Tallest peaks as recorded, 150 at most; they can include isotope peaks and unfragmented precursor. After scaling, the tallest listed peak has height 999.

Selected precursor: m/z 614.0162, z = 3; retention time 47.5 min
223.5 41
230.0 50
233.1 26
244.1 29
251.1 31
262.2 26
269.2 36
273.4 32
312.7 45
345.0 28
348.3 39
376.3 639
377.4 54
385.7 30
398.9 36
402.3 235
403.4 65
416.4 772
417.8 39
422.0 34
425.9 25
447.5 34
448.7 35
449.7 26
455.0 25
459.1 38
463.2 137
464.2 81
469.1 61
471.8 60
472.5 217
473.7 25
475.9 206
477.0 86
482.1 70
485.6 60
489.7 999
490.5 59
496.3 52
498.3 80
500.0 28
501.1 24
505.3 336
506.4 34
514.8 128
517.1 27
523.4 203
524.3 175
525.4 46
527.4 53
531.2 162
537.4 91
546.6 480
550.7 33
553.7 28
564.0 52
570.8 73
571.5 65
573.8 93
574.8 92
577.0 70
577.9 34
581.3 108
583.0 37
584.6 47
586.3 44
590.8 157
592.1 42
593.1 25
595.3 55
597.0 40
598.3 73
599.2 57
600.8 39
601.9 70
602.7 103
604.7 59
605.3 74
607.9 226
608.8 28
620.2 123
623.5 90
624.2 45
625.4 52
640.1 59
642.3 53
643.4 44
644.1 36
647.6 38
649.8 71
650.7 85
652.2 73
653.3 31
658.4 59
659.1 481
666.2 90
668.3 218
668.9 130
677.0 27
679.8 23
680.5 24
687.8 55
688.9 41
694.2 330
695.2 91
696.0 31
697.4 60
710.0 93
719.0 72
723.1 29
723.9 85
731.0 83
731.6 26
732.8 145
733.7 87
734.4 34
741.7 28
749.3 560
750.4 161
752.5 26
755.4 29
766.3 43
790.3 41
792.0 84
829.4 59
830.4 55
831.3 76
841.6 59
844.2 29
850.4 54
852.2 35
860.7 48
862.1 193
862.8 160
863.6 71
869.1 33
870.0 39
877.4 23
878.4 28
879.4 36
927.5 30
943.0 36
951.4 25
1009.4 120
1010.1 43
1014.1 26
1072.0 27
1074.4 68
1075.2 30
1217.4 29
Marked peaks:
| m/z | ion |
|---|---|
| 489.7 | b6(2+) |
| 416.4 | b5(2+) |
| 376.3 | y1 |
| 749.3 | y4 |
| 546.6 | b7(2+) |
| 505.3 | y2 or y6(2+) |
| 694.2 | b4 |
| 668.3 | b9(2+) |
| 750.4 | y4+i |
| 732.8 | b10(2+) |
| 620.2 | y3 |
| 1009.4 | y6 |
| 581.3 | b3 |
| 573.8 | y7(2+) |
| 537.4 | b7-18(2+) |
| 695.2 | b4+i |
| 723.9 | b10-18(2+) |
| 377.4 | y1+i |
Likeliest peptide: (tmt)-HTLLHFLEDEK(tmt) (confidence 99%)
Chemical formula: C79[13C]8H136N18[15N]2O23
Monoisotopic mass: 1839.0296 Da
Mass error: -1.6 ppm
Explained intensity: 39%
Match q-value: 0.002
Source protein: Translocation protein SEC63 homolog (SEC63, Q9UGP8)
Protein positions: 421-431
Taxon: Homo sapiens
Neutral mass: 1839.027 Da
Residues whose order the peaks leave open: H1-L3

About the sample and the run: The origin of the sample is Homo sapiens. enzyme=trypsin. Precursor fragmentation: CID. The fragment scans are low resolution (about ±0.5 m/z).